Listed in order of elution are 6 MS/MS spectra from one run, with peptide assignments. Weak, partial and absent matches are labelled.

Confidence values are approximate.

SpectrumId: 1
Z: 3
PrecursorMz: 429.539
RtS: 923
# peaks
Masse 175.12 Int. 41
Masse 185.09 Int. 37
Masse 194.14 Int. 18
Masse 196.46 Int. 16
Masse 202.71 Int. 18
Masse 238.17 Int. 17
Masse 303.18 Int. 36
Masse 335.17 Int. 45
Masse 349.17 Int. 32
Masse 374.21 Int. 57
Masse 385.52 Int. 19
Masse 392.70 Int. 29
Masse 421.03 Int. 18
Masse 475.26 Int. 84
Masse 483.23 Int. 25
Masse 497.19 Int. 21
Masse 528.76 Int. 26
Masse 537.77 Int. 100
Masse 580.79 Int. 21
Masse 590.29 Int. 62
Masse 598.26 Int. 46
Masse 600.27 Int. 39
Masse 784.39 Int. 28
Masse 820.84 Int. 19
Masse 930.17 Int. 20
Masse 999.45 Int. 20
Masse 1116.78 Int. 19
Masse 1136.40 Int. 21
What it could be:
1) DPDRNVDTAQR (99%)
Matched intensity: 59%
Backbone bonds with an ion: 7 of 10
Peaks accounted for:
  175.12 y(1)
  185.09 a(2)
  303.18 y(2)
  349.17 b(6)(2+)
  374.21 y(3)
  475.26 y(4)
  483.23 internal PDRN
  528.76 y(9)-18(2+)
  537.77 y(9)(2+)
  590.29 y(5)
  598.26 b(5)

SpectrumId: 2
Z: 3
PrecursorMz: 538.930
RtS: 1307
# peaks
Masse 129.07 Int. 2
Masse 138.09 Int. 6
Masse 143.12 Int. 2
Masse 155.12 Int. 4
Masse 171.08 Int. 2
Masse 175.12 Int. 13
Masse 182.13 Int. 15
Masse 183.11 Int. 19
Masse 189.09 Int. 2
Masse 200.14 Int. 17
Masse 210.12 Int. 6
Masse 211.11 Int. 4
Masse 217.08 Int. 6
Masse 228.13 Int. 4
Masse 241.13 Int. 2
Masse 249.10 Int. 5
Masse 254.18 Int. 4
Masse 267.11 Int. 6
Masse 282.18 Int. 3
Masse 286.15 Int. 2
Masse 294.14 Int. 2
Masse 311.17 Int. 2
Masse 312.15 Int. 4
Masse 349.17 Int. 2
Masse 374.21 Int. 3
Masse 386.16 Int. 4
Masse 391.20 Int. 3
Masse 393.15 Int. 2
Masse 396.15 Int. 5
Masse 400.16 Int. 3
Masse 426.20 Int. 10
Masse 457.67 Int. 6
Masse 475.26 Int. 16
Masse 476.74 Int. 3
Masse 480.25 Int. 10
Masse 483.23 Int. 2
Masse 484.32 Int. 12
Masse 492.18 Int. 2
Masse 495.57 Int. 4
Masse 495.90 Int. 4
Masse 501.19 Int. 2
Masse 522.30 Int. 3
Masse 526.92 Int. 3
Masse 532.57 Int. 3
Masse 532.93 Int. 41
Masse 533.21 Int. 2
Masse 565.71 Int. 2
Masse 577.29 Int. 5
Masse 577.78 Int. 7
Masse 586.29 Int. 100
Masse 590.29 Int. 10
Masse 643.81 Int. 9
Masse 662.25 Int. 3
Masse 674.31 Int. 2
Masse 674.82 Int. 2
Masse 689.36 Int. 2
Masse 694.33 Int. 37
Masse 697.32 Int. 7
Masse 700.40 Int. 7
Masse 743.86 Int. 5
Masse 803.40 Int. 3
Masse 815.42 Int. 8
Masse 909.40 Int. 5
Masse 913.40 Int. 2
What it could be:
1) QVTDPDRNVDTAQR (99%)
Matched intensity: 68%
Backbone bonds with an ion: 11 of 13
Peaks accounted for:
  175.12 y(1)
  189.09 internal TD-28
  200.14 a(2)
  210.12 b(2)-18
  211.11 b(2)-17
  217.08 internal TD
  228.13 b(2)
  286.15 y(2)-17
  311.17 b(3)-18
  312.15 b(3)-17
  374.21 y(3)
  426.20 b(4)-18
  475.26 y(4)
  480.25 y(8)(2+)
  483.23 internal PDRN
  532.93 parent-18(3+)
  577.29 y(10)-18(2+)
  577.78 y(10)-17(2+)
  586.29 y(10)(2+)
  590.29 y(5)
  643.81 y(11)(2+)
  689.36 y(6)
  694.33 y(12)(2+)
  697.32 internal PDRNVD
  743.86 y(13)(2+)
  803.40 y(7)
  909.40 b(8)-17

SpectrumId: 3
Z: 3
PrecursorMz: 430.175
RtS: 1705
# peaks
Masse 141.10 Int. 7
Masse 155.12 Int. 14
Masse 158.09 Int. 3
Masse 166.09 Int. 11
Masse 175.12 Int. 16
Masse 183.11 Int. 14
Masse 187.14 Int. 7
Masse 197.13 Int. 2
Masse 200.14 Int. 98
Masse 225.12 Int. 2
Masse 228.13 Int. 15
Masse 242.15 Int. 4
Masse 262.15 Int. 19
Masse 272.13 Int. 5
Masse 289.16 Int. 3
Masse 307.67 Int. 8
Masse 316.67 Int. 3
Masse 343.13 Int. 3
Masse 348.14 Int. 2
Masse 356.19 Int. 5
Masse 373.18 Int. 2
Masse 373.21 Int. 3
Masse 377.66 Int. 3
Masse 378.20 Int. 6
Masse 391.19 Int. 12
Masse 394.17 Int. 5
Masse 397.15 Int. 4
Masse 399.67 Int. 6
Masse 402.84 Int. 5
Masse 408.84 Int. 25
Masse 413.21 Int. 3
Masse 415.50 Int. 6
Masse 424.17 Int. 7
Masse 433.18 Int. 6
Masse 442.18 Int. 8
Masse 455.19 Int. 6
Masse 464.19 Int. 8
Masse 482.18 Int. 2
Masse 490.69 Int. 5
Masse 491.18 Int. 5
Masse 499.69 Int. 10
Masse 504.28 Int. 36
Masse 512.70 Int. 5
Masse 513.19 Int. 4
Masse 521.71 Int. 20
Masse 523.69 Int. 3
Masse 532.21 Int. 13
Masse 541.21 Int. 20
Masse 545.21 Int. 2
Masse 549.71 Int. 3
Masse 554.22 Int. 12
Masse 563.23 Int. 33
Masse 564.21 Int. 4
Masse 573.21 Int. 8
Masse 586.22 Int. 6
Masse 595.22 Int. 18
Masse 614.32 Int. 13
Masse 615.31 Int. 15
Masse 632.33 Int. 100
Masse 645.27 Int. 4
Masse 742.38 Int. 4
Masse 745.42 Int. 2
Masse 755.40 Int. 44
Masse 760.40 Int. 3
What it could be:
1) VM(ox)DELAGTENR plus a calcium ion in place of two protons (+37.947 Da), site not determined (90%)
Peaks accounted for:
  158.09 y(1)-17
  175.12 y(1)
  183.11 b(2)-64
  272.13 y(2)-17
  289.16 y(2)
  343.13 y(6)(2+)
  348.14 y(9)(3+)
  397.15 y(10)(3+)
  399.67 y(7)(2+)
  408.84 parent-64(3+)
  424.17 parent-18(3+)
  455.19 y(8)-18(2+)
  464.19 y(8)(2+)
  491.18 b(4)
  512.70 y(9)-18(2+)
  513.19 y(9)-17(2+)
  521.71 y(9)(2+)
  563.23 y(10)-64(2+)
  586.22 y(10)-18(2+)
  595.22 y(10)(2+)

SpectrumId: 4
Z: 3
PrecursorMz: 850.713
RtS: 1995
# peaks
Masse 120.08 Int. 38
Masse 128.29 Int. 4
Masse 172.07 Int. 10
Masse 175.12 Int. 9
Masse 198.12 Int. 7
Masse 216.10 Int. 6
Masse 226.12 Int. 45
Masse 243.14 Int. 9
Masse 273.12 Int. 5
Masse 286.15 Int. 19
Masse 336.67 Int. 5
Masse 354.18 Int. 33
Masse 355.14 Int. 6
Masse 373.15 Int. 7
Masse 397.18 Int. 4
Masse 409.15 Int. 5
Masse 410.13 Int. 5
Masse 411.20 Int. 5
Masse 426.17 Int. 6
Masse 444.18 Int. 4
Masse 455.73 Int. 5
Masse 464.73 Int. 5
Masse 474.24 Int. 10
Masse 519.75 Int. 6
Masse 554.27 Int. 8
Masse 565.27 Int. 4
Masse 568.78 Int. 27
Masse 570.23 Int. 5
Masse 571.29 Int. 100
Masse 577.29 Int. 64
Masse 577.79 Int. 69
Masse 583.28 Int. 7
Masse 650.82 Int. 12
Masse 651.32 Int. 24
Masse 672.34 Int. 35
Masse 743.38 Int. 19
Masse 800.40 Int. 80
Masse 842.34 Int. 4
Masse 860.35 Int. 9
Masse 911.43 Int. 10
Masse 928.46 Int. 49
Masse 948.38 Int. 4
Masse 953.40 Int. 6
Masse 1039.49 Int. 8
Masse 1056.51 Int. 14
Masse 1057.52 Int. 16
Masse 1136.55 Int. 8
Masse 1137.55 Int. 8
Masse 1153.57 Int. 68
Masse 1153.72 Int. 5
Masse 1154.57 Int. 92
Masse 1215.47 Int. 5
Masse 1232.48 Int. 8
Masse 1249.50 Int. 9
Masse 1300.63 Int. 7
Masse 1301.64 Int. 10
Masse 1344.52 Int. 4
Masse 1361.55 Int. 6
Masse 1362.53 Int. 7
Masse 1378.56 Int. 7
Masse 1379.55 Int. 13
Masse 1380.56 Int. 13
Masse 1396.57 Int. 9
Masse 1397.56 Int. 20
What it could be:
1) GNNSAGSSGQSSSQFPQQGATPGGGQR isolated at M+1 (99%)
Matched intensity: 93%
Backbone bonds with an ion: 14 of 26
Peaks accounted for:
  120.08 Imm-F
  172.07 b(2)
  175.12 y(1)
  198.12 internal PQ-28
  216.10 internal QS
  226.12 internal PQ
  273.12 internal NSA
  286.15 y(6)(2+)
  336.67 y(7)(2+)
  354.18 internal PQQ
  355.14 b(4)-18
  373.15 b(4)
  397.18 internal PGGGQ
  411.20 internal PQQG
  426.17 b(5)-18
  444.18 b(5)
  455.73 y(10)-18(2+)
  464.73 y(10)(2+)
  474.24 y(5)
  519.75 y(11)-18(2+)
  554.27 y(6)-17
  568.78 y(12)-17(2+)
  570.23 b(7)-18
  571.29 y(6)
  577.29 y(12)(2+)
  577.79 y(12)(2+)+i
  583.28 internal PQQGAT
  650.82 y(13)(2+)
  651.32 y(13)(2+)+i
  672.34 y(7)
  743.38 y(8)
  800.40 y(9)
  842.34 b(10)-18
  860.35 b(10)
  911.43 y(10)-17
  928.46 y(10)
  1039.49 y(11)-17
  1056.51 y(11)
  1057.52 y(11)+i
  1153.57 y(12)
  1154.57 y(12)+i
  1232.48 b(14)-17
  1249.50 b(14)
  1300.63 y(13)
  1301.64 y(13)+i
  1378.56 b(15)-18
  1379.55 b(15)-17
  1380.56 b(15)-17+i
  1396.57 b(15)
  1397.56 b(15)+i

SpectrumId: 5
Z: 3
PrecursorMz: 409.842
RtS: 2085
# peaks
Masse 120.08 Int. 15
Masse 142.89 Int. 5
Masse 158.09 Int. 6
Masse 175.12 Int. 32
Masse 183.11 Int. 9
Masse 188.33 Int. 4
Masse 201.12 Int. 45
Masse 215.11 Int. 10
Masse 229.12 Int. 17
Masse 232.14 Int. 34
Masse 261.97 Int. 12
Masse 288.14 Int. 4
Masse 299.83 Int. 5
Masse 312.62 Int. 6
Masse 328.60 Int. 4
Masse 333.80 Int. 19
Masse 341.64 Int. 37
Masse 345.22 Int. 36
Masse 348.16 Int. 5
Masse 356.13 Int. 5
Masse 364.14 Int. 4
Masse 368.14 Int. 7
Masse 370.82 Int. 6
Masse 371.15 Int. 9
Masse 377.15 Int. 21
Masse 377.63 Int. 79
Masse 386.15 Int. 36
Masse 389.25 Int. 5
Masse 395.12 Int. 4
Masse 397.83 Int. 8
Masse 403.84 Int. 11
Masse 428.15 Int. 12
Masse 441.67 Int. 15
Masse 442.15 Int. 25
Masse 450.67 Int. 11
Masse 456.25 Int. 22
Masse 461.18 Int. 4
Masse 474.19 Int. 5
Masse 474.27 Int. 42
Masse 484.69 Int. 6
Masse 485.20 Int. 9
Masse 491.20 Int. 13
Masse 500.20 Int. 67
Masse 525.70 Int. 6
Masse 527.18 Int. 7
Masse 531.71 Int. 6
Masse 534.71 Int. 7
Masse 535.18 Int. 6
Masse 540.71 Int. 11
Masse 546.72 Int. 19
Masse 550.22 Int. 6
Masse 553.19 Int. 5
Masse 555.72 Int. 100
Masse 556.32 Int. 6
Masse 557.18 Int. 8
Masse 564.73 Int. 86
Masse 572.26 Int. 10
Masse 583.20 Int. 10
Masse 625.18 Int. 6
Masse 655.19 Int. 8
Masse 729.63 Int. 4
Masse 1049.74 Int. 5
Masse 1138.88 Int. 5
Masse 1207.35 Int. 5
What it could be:
1) VEVESGDEIGR with a calcium ion in place of two protons (+37.947 Da); the site is not settled (90%)
Peaks accounted for:
  158.09 y(1)-17
  175.12 y(1)
  201.12 a(2)
  215.11 y(2)-17
  229.12 b(2)
  232.14 y(2)
  333.80 y(9)(3+)
  345.22 y(3)
  377.15 y(7)-18(2+)
  386.15 y(7)(2+)
  403.84 parent-18(3+)
  441.67 y(8)-18(2+)
  450.67 y(8)(2+)
  456.25 y(4)-18
  474.27 y(4)
  491.20 y(9)-18(2+)
  500.20 y(9)(2+)
  555.72 y(10)-18(2+)
  564.73 y(10)(2+)

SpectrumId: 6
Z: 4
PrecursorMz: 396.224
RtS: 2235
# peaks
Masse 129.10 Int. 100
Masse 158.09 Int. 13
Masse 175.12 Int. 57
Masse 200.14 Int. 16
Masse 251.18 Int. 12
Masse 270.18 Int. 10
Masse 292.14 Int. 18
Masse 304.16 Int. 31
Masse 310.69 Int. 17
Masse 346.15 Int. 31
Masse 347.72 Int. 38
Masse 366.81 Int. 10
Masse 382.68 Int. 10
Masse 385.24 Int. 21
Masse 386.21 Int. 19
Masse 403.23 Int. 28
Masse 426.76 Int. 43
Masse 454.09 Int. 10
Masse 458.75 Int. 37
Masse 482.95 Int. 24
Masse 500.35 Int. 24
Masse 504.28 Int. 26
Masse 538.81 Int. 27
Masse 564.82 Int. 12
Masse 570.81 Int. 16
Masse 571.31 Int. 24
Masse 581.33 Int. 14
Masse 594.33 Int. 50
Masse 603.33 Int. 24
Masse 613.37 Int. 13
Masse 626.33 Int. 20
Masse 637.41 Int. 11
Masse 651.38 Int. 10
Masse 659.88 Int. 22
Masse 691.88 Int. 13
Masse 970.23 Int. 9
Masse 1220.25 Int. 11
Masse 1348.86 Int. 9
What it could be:
1) AKLEE(-h2o)LM(ox)RPIVER (65%)
Peaks accounted for:
  158.09 y(1)-17
  175.12 y(1)
  200.14 b(2)
  304.16 y(2)
  385.24 y(6)(2+)
  403.23 y(3)
  426.76 y(7)-64(2+)
  458.75 y(7)(2+)
  504.28 y(12)(3+)
  538.81 y(9)-64(2+)
  570.81 y(9)(2+)
  581.33 b(10)-18(2+)
  613.37 y(5)
  626.33 y(10)-18(2+)
  659.88 y(11)-64(2+)
  691.88 y(11)(2+)

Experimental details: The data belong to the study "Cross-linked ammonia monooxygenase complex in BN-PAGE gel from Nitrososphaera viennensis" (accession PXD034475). The sample was obtained from Nitrososphaera viennensis EN76. The study investigates the subunit composition and structure of the archaeal ammonia monooxygenase (AMO) complex. This dataset holds the in-gel DSSO cross-linking of the AMO band cut from a blue-native PAGE gel of Nitrososphaera viennensis membrane extracts, one sample measured with and without FAIMS at several compensation voltages. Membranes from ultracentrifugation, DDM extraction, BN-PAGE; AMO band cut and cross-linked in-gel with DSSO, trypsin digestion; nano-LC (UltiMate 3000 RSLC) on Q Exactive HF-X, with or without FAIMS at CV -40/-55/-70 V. The sample: strain: EN76; material: membrane protein complex (ammonia monooxygenase band); treatment: DSSO cross-linking; medium: freshwater medium with ammonium chloride and pyruvate, continuous culture; extract: DDM membrane extract, BN-PAGE band 7. Enzyme: trypsin. MS/MS fragmentation: HCD.